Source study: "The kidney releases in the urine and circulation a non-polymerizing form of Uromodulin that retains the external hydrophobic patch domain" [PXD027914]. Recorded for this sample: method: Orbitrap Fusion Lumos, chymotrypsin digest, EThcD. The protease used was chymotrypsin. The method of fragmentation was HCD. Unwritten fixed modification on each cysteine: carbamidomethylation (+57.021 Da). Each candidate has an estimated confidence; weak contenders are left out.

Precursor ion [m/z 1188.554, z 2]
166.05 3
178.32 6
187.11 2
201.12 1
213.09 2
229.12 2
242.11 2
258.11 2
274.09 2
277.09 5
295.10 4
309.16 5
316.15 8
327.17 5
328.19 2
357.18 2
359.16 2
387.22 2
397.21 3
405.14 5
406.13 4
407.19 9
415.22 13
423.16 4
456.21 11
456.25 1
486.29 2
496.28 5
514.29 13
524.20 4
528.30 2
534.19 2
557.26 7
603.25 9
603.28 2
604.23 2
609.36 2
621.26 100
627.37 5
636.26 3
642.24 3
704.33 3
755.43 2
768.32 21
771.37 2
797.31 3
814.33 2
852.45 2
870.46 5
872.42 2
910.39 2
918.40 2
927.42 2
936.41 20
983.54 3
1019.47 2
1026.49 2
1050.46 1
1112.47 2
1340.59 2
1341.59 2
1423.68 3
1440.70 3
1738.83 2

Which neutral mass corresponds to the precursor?
The expression (m/z − 1.00728) × 2 evaluates to 2375.093 Da.

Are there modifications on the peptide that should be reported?
Yep: oxidation on M21.

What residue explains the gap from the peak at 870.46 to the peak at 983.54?
The difference is 113.08, which corresponds to leucine or isoleucine (L/I), residue mass 113.08.

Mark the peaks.
* 166.05 = y1 +M(ox)
* 295.10 = y2 +E
* 423.16 = y3 +Q
* 524.20 = y4 +T
* 621.26 = y5 +P
* 768.32 = y6 +F
* 936.41 = y8 +PA
* 1050.46 = y9 +N
* 187.11 = b2 +SV
* 316.15 = b3 +E
* 415.22 = b4 +V
* 514.29 = b5 +V
* 627.37 = b6 +I
* 755.43 = b7 +Q
* 870.46 = b8 +D
* 983.54 = b9 +I
* 1440.70 = b13
* 277.09 = y2-H2O
* 359.16 = y3-CH4SO
* 405.14 = y3-H2O
* 406.13 = y3-NH3
* 557.26 = y5-CH4SO
* 603.25 = y5-H2O
* 604.23 = y5-NH3
* 704.33 = y6-CH4SO
* 872.42 = y8-CH4SO
* 918.40 = y8-H2O
* 397.21 = b4-H2O
* 496.28 = b5-H2O
* 609.36 = b6-H2O
* 852.45 = b8-H2O
* 1423.68 = b13-NH3
* 1738.83 = b16-NH3
* 387.22 = a4
* 486.29 = a5
* 201.12 = int. VE-CO
* 229.12 = int. VE
* 258.11 = int. QE
* 309.16 = int. PTQ-H2O
* 327.17 = int. PTQ
* 328.19 = int. VEV
* 357.18 = int. IQD
* 456.21 = int. PTQE
* 456.25 = int. VIQD

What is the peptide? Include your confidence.
#1 SVEVVIQDINDNNPAFPTQEM(ox) 99%

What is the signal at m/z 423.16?
m/z 423.16: y3, the last 3 residues (QEM), charge 1+.